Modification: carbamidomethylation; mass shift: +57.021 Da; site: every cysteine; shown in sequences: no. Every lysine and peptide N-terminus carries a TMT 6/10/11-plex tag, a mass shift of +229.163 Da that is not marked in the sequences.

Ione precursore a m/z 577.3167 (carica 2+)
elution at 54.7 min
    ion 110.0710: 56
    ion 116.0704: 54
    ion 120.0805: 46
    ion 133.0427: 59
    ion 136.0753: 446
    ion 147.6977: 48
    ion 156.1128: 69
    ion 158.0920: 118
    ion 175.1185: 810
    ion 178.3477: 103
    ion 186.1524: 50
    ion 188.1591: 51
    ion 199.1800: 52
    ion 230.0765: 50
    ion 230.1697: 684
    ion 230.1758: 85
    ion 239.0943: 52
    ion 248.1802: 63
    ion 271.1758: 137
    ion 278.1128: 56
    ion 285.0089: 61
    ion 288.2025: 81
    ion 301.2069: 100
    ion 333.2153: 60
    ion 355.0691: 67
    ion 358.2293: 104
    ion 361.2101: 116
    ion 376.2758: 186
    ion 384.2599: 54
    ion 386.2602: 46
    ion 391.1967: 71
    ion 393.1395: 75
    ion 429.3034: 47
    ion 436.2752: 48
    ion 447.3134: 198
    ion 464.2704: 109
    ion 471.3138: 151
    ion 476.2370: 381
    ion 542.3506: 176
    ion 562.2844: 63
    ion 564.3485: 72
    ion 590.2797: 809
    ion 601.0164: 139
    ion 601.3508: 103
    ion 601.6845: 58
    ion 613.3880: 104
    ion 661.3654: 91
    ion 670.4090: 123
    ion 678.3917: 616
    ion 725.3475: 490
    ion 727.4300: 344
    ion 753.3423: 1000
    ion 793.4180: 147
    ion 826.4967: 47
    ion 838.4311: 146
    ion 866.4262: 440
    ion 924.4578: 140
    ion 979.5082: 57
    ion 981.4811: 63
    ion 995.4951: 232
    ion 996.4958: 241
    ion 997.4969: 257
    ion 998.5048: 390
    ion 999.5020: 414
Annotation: {"136.0753": "immonium Y", "158.0920": "y1-17", "175.1185": "y1", "230.0765": "int. DN", "230.1697": "cleaved tag", "271.1758": "y2-17", "278.1128": "int. NY", "288.2025": "y2", "333.2153": "a1", "361.2101": "b1", "384.2599": "y3-17", "391.1967": "int. NYL", "393.1395": "int. DNY", "476.2370": "b2", "562.2844": "a3", "564.3485": "y4", "590.2797": "b3", "661.3654": "y5-17", "678.3917": "y5", "725.3475": "a4", "753.3423": "b4", "793.4180": "y6", "838.4311": "a5", "866.4262": "b5", "979.5082": "b6"}
Interpretation: MDNYLIR 99%
PTMs: only the fixed ones
Molecular formula: C48[13C]4H85N12[15N]O14S
Calculated mass: 1152.6164 Da
Explained intensity: 60%
Bonds covered: 6 of 6
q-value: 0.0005
Measured neutral mass: 1152.619 Da

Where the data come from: The study covers Homo sapiens and Mus musculus. The study profiles proteome, phosphoproteome and enriched kinome of estrogen receptor-positive breast cancer patient-derived xenograft tumors, including ESR1 fusion-driven models, to find kinase reprogramming that could be targeted. Tumors were compared in multiplexed TMT experiments with deep fractionation and by targeted kinobead assays. Sample details: material: patient-derived xenograft tumor; clinical group: ER-positive breast cancer; fraction: 04. For digestion, trypsin was used. Instrument = LTQ Orbitrap; fragmentation = HCD.